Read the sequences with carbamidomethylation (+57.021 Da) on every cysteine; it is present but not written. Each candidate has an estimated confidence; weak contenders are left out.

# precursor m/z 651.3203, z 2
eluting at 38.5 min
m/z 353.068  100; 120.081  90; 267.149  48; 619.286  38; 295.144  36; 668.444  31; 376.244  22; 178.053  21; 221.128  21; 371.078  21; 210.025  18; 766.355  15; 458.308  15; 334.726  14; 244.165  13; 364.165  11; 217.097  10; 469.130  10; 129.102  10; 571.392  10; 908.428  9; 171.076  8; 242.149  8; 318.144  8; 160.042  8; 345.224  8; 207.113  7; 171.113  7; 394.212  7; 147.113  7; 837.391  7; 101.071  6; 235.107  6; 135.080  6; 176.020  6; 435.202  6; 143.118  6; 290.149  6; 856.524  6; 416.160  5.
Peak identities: 147.11 -> y1; 364.17 -> y3; 435.20 -> y4; 619.29 -> y6; 766.36 -> y7; 837.39 -> y8; 908.43 -> y9; 295.14 -> b2; 394.21 -> b3; 129.10 -> y1-H2O; 267.15 -> a2; 242.15 -> internal-VAA; 290.15 -> internal-AAF; 416.16 -> internal-PSAC; 120.08 -> imm F
Interpretation: FFVAAFPSACGK
Match probability: 99%
Intensity explained: 44%; Backbone bonds with an ion: 8 of 11; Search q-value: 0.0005; Precursor neutral mass: 1300.626 Da

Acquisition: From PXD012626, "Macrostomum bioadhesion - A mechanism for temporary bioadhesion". Sampled organism(s): Macrostomum lignano. The sample: strain: DV1; material: adhesive footprints. Proteolytic enzyme: trypsin. Peptides were fragmented with HCD and the spectra were recorded on Q Exactive.